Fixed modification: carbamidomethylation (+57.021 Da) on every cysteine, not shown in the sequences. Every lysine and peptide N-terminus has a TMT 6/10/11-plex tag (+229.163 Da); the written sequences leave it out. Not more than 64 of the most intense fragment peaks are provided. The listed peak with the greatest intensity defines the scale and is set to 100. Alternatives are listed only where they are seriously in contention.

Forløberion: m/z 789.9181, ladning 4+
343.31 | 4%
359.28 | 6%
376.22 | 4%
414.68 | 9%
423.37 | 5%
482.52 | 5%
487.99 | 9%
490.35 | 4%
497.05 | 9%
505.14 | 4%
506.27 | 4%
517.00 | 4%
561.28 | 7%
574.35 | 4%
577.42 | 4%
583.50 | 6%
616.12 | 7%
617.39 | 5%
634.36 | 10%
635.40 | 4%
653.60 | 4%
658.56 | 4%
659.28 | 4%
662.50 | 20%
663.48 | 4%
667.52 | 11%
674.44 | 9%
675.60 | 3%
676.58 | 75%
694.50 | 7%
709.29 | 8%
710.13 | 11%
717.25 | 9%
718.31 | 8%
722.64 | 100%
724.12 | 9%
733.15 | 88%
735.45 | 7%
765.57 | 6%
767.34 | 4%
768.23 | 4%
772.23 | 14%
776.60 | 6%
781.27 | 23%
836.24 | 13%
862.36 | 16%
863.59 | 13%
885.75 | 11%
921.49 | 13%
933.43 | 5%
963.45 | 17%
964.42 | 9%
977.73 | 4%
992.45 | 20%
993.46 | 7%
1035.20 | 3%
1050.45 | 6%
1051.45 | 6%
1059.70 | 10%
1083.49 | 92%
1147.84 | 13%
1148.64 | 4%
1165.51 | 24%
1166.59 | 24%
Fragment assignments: 836.24 (y12++), 885.75 (y13++), 977.73 (y15++), 1083.49 (y18++), 722.64 (y18+++), 1147.84 (y19++), 506.27 (b2), 634.36 (b3), 735.45 (b4), 992.45 (b6), 617.39 (b3-NH3), 635.40 (b3 isotope), 993.46 (b6 isotope)
Sequences that fit:
#1 YIQTQEPGGLAVIDWEEWRPVWVR - highly likely
PTMs: only the fixed ones
Calculated mass: 3155.6395 Da
Matched intensity: 34%
Cleavages seen: 8 of 23
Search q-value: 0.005
From protein: Hyaluronidase-2 (Hyal2, O35632)
Species: Mus musculus
Residues the ladder does not order: Y1-I2, P7-G9, L10-A11, I13-R24

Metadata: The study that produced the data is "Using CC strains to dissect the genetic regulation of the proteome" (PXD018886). The biological source of the sample is Mus musculus. Liver lysed in urea/EPPS, reduced, alkylated, Lys-C/trypsin digested, TMT11plex labelled with pooled reference channel, basic pH reversed-phase fractionation (12 of 24 fractions), nanoLC on Accucore C18, Orbitrap Fusion Lumos SPS-MS3. Conditions of this sample: material: liver; strain: Collaborative Cross inbred strains (mixed); mixed: 10 Collaborative Cross mice of both sexes plus pooled reference channel. Proteolysis: trypsin. The peptide ions were fragmented by CID; the mass spectrometer was Orbitrap Fusion Lumos. Fragment tolerance: 0.5 m/z.